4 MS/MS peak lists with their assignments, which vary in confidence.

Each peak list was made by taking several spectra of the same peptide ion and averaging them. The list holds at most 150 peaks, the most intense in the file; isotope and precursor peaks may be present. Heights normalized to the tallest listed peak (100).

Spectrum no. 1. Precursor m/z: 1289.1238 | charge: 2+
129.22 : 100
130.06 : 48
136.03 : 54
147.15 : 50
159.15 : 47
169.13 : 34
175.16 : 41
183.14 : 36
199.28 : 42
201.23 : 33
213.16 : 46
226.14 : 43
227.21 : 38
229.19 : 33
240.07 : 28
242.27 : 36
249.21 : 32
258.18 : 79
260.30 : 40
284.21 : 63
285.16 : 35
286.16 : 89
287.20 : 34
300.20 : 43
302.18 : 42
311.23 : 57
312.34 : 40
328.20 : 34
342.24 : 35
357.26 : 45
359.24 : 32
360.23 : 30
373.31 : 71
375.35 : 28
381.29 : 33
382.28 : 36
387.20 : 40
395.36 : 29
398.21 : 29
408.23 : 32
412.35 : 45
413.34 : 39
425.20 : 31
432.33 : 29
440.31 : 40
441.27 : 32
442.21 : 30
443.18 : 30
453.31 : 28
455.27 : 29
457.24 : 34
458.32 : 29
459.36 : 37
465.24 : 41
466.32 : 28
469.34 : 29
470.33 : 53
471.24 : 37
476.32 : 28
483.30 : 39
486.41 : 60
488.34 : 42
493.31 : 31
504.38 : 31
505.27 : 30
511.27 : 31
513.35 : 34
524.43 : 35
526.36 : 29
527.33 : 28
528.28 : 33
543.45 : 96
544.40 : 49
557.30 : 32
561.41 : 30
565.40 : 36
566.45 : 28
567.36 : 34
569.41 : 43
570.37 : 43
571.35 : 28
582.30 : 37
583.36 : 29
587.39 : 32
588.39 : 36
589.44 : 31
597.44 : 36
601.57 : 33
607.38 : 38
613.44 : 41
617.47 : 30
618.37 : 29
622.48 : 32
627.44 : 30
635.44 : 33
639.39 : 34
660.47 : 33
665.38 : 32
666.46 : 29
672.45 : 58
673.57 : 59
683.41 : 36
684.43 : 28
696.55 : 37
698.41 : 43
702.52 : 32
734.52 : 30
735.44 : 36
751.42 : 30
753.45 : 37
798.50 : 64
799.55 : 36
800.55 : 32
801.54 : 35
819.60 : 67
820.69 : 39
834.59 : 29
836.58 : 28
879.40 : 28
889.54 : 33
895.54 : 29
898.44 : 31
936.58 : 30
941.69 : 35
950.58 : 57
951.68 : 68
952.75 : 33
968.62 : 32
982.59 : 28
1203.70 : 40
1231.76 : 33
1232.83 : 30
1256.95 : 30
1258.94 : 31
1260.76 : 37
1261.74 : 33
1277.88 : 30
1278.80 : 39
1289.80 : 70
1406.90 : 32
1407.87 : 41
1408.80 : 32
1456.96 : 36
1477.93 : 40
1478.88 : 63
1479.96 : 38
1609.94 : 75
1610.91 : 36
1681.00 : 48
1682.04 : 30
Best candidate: VWAETFYAMAEN(+0.98)NVMFEGILLK
Confidence: 50%
Competing matches: VWAETFYAMAENN(+0.98)VMFEGILLK (confidence 45%)
Interpreted peaks (first sequence):
543.45,y5+
286.16,b2+
258.18,a2+
1609.94,y14+
373.31,y3+
819.60,y7+
1478.88,y13+
486.41,y4+
672.45,y6+
950.58,y8+
136.03,imm. Y
147.15,y1+
1681.00,y15+
159.15,imm. W
357.26,b3+
1407.87,y12+
260.30,y2+
1278.80,y11+
820.69,y7+ iso1
1479.96,y13+ iso1
242.27,y2-H2O+
1610.91,y14+ iso1
587.39,b5+
1408.80,y12+ iso1
968.62,b8+
734.52,b6+
1682.04,y15+ iso1
469.34,y4-NH3+ or b4-NH3+
526.36,y5-NH3+
879.40,b7-H2O+

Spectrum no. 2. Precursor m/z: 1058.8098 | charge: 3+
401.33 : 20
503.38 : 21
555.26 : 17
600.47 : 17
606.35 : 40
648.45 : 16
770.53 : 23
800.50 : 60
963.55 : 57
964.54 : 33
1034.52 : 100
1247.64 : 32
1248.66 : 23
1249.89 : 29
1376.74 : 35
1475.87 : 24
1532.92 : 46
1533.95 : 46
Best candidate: YIIGDGNNYYDFTYVENVAYGHVC(+57.02)AEK
Confidence: 90%
Competing matches: none
Interpreted peaks:
1034.52,y9+
800.50,y7+
963.55,y8+
606.35,y5+
1376.74,y12+
1247.64,y11+
1475.87,y13+
1248.66,y11+ iso1

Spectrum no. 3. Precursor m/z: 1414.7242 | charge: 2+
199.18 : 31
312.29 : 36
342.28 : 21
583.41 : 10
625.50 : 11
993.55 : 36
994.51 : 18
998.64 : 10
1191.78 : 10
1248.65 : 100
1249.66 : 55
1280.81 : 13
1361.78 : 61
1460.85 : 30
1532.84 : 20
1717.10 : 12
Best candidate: VVLLDESIENNAAVIGVVEETAEGETK
Confidence: 90%
Competing matches: none
Interpreted peaks:
1248.65,y12+
1361.78,y13+
1249.66,y12+ iso1
312.29,b3+
993.55,y9+
199.18,b2+
1460.85,y14+
994.51,y9+ iso1
1280.81,b12-NH3+
1717.10,y17+
998.64,b9+
1191.78,y11+

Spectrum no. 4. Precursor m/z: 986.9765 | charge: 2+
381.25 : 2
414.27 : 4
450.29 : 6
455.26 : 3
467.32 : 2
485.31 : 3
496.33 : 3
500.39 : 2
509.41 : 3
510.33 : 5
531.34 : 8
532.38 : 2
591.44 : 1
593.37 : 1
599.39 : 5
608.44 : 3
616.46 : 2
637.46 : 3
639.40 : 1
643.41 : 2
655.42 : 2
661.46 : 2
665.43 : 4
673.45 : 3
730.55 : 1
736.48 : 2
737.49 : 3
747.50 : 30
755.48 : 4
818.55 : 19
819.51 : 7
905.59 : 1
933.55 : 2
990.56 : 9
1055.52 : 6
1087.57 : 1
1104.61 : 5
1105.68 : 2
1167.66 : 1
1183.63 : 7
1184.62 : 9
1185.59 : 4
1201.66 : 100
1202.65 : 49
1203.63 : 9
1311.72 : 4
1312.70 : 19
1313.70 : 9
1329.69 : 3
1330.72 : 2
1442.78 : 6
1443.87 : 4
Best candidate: VSTNELQPNGDAPISSTDK
Confidence: 99%
Competing matches: none
Interpreted peaks:
1201.66,y12+
1202.65,y12+ iso1
747.50,y7+
818.55,y8+
1312.70,y13-NH3+
1313.70,y13-NH3+ iso1
1184.62,y12-NH3+
990.56,y10+
531.34,b5+
819.51,y8+ iso1
1183.63,y12-H2O+
450.29,y4+
1442.78,y14+
1104.61,y11+
1311.72,y13-H2O+
755.48,b7-NH3+
1443.87,y14+ iso1
665.43,y13++
1185.59,y12-NH3+ iso1
1329.69,y13+
933.55,y9+
616.46,a6+
1105.68,y11+ iso1
1330.72,y13+ iso1
532.38,b5+ iso1

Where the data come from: The biological material was derived from Zea mays. How were the ions fragmented? By HCD. Fragment tolerance: 0.5 m/z.